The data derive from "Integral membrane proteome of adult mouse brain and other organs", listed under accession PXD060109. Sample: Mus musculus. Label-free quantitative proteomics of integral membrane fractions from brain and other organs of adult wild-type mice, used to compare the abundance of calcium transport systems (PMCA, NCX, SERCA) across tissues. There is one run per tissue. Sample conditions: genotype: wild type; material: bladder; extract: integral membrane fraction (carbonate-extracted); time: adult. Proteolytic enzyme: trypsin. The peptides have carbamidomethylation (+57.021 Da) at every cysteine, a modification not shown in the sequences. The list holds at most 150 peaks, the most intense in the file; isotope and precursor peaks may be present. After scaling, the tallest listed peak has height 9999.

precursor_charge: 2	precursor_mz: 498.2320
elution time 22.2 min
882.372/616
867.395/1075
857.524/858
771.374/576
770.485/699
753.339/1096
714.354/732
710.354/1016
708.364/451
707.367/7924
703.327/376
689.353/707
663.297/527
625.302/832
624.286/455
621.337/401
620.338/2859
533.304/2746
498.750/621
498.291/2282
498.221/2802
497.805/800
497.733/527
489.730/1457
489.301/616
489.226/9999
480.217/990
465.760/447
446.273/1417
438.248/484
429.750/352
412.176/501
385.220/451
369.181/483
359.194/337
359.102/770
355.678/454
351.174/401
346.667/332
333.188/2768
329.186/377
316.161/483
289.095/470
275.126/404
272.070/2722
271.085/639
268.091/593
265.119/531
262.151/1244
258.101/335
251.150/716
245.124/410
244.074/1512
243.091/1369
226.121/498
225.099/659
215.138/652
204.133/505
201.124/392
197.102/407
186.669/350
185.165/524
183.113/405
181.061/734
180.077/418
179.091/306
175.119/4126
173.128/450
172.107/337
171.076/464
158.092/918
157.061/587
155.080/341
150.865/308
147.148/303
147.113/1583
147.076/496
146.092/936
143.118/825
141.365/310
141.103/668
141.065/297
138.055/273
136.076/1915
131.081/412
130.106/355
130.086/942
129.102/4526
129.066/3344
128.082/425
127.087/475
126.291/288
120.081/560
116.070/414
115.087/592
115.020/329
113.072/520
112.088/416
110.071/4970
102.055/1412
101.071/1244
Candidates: {"QCSSSLASR": "99%"}
Mods: only the fixed ones | Chemical formula: C37H66N14O16S | Precursor mass error: -0.7 ppm | Cleavages seen: 8 of 8 | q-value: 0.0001 | Measured neutral mass: 994.449 Da
Ions assigned: 101.07 a1, 112.09 imm(R-NH3), 158.09 y1-NH3, 173.13 SL-CO internal, 175.12 y1, 183.11 SL-H2O internal, 201.12 SL internal, 245.12 y2-NH3, 262.15 y2, 271.09 b2-H2O, 272.07 b2-NH3, 289.10 b2, 316.16 y3-NH3, 333.19 y3, 359.10 b3-NH3, 359.19 SSLA internal, 446.27 y4, 489.23 p-H2O²⁺, 489.73 p-H2O²⁺+i, 533.30 y5, 620.34 y6, 621.34 y6+i, 689.35 y7-H2O, 707.37 y7, 708.36 y7+i, 867.40 y8